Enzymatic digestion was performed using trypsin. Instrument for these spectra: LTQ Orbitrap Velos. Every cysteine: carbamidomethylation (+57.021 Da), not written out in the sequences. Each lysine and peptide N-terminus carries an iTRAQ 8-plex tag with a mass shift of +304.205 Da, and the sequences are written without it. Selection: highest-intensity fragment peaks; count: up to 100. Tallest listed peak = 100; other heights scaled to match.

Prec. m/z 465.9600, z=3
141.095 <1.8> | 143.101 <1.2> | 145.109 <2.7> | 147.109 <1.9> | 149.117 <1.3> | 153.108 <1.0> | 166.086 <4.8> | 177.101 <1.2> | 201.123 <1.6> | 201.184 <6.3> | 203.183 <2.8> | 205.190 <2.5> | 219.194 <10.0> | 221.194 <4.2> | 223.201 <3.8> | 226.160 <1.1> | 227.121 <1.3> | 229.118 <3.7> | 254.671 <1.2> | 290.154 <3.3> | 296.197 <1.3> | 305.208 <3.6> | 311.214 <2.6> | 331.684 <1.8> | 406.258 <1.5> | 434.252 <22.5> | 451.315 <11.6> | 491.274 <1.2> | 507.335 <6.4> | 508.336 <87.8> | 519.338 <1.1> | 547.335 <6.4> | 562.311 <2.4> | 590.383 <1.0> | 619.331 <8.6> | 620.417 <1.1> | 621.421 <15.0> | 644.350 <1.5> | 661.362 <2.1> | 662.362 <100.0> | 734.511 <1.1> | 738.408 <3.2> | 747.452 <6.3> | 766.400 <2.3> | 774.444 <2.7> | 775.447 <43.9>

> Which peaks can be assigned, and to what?
mz,ion
451.315,y1
226.160,y1^2+
508.336,y2
254.671,y2^2+
621.421,y3
311.214,y3^2+
734.511,y4
434.252,b1
547.335,b2
662.362,b3
775.447,b4
644.350,b3-H2O
406.258,a1
519.338,a2
747.452,a4
201.123,int(LD-CO)
229.118,int(LD)
305.208,cleaved tag

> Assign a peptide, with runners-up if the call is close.
ELDLLGK
Certainty: 99%

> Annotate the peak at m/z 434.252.
The ion observed at m/z 434.252 is b1. It represents the first residue (E), charge 1+.

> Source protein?
Uncharacterized protein (PTTT1_LOCUS25444, A0A8J9X4F5), residues 9 to 15.

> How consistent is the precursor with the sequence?
Compared with the calculated m/z (465.9604), the error amounts to -0.9 ppm.

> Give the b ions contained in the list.
b1, b2, b3 and b4.